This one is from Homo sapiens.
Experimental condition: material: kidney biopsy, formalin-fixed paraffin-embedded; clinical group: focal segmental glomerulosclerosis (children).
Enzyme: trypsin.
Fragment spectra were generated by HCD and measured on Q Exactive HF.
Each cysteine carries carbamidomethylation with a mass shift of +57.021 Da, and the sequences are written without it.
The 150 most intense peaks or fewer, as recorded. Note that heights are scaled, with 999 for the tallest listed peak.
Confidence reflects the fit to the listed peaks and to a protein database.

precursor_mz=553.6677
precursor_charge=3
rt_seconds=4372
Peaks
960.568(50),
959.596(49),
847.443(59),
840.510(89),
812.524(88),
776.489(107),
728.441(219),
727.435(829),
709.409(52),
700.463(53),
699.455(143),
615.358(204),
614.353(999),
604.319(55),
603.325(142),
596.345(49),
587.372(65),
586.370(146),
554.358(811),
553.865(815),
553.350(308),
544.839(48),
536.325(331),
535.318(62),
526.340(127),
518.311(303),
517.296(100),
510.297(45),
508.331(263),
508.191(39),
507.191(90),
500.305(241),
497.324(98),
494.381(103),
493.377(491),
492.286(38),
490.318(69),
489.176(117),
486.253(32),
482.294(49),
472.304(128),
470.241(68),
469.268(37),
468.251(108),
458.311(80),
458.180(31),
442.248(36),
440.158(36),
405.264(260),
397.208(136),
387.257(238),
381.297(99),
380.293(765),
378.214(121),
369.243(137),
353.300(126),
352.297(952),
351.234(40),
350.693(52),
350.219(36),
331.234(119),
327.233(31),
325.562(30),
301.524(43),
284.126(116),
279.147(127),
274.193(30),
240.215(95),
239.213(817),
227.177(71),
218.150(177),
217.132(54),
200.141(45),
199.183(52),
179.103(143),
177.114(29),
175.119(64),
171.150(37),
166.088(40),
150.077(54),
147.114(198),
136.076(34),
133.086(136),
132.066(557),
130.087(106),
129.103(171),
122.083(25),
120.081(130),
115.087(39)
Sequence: [Formyl]-HLVPGAPFLLQALVR
Assignment confidence: 0.40
Alternative assignments: another sequence or form [0.60]
Observed mass: 1657.981 Da
Fragment assignments:
* 175.119 = y1
* 274.193 = y2
* 458.311 = y4
* 586.370 = y5
* 699.455 = y6
* 812.524 = y7
* 959.596 = y8
* 279.147 = b2
* 378.214 = b3
* 603.325 = b6
* 350.693 = b7^2+
* 847.443 = b8
* 350.219 = a3
* 120.081 = imm. F
* 587.372 = y5 iso1
* 700.463 = y6 iso1